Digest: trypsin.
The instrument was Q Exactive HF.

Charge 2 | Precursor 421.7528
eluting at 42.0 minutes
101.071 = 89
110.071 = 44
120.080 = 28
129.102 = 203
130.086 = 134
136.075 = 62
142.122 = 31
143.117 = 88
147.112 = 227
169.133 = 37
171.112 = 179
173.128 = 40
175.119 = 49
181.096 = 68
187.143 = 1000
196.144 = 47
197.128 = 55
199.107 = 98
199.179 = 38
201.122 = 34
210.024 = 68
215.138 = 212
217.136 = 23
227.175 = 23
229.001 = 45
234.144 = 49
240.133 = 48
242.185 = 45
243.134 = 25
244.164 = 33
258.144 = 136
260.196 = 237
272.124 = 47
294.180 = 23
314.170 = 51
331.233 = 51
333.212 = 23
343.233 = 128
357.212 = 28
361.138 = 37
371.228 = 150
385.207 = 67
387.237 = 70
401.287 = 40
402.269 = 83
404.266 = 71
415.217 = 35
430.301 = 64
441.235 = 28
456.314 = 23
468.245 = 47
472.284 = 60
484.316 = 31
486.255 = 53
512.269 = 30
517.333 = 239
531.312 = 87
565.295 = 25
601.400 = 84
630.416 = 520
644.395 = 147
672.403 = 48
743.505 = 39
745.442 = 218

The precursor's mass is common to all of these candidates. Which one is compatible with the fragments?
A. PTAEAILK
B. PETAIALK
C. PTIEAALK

Best fit: C
Matched b and y ions stand at 5 for A, 5 for B and 10 for C.

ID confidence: very strong, 99%
Ions assigned: 260.196 y2 | 147.112 y1 | 745.442 y7 | 129.102 y1-H2O | 171.112 a2 | 644.395 y6 | 130.086 y1-NH3 | 199.107 b2 | 531.312 y5 | 402.269 y4 | 181.096 b2-H2O | 385.207 int(IEAA) | 314.170 int(IEA) | 331.233 y3 | 272.124 int(EAA) | 242.185 y2-H2O | 415.217 int(TIEA) | 512.269 b5 | 441.235 b4 | 565.295 b6-H2O | 294.180 b3-H2O